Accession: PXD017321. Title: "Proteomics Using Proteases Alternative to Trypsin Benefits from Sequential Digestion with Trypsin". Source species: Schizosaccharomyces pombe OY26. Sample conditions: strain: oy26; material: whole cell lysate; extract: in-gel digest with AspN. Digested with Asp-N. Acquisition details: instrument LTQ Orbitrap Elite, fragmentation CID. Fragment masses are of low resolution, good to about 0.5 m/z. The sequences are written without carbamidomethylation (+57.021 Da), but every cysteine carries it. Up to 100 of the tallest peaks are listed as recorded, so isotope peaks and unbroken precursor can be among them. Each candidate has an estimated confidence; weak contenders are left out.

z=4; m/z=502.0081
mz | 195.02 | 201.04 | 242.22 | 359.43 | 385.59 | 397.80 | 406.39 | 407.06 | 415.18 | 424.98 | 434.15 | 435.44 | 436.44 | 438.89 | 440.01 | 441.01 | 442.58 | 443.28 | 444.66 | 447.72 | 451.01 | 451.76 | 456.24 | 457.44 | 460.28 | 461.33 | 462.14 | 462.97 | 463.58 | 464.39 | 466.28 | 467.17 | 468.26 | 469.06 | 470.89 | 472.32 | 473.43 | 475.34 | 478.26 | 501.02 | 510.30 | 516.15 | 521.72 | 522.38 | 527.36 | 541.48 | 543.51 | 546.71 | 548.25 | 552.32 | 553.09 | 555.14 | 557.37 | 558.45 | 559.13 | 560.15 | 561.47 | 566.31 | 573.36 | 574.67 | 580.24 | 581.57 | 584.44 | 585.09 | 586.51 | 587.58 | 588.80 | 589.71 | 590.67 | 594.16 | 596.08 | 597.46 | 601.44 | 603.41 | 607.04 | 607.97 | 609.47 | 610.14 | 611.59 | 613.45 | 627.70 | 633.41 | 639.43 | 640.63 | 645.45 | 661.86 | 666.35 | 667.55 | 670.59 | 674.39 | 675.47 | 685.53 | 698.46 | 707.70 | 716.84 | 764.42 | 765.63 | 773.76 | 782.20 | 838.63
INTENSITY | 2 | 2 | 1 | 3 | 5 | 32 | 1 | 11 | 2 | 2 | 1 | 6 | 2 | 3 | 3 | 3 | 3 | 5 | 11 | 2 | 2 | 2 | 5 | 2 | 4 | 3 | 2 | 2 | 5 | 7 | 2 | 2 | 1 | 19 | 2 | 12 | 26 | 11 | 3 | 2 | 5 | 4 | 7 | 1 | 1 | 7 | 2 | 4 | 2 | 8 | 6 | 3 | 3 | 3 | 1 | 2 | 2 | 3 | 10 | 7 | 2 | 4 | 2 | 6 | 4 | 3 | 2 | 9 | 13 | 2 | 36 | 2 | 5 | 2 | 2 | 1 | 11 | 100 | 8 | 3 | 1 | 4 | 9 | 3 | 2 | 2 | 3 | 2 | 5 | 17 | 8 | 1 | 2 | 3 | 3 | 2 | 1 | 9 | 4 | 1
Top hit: DRLYCGRCHLTLKLEA
Probability correct: 0.99
Elemental formula: C85H141N27O25S2
Intensity explained: 30%
Bonds covered: 5 of 15
Organism: Schizosaccharomyces pombe
Order taken from the database: D1-H9, K13-E15
Ions assigned: 407.06 = b9+++, 444.66 = b10+++, 460.28 = y4, 573.36 = y5, 610.14 = b9++, 639.43 = b15+++, 674.39 = y6, 675.47 = y6 isotope, 773.76 = b12++